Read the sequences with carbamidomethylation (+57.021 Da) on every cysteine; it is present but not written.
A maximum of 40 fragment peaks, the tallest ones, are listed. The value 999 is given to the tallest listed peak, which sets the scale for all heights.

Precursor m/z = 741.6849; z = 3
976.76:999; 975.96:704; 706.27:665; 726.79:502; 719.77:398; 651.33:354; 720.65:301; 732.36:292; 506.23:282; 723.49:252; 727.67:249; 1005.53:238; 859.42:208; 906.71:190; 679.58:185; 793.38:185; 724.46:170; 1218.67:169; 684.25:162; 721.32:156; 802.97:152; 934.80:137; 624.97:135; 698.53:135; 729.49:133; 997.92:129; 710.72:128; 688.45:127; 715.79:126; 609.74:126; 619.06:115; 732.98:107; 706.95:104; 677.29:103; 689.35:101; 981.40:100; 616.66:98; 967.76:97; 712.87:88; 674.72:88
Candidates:
1. [+43.0058]-HPETGEVLVNENELIDEDK - 30%
2. none of these - 70%
Observed mass: 2222.033 Da
Fragment annotation: 506.23 -> y_4 | 609.74 -> y_10^2 | 624.97 -> b_11^2 | 715.79 -> y_12^2 | 732.36 -> y_6 | 793.38 -> b_7 | 802.97 -> b_14^2 | 859.42 -> b_15^2 | 981.40 -> b_17^2 | 1005.53 -> b_9 | 1218.67 -> y_10

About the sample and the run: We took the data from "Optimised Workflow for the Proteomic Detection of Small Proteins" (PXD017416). This one is from Bacillus subtilis subsp. subtilis str. 168. Protease used: trypsin. Fragmentation method: CID. Fragment masses are of low resolution, good to about 0.5 m/z.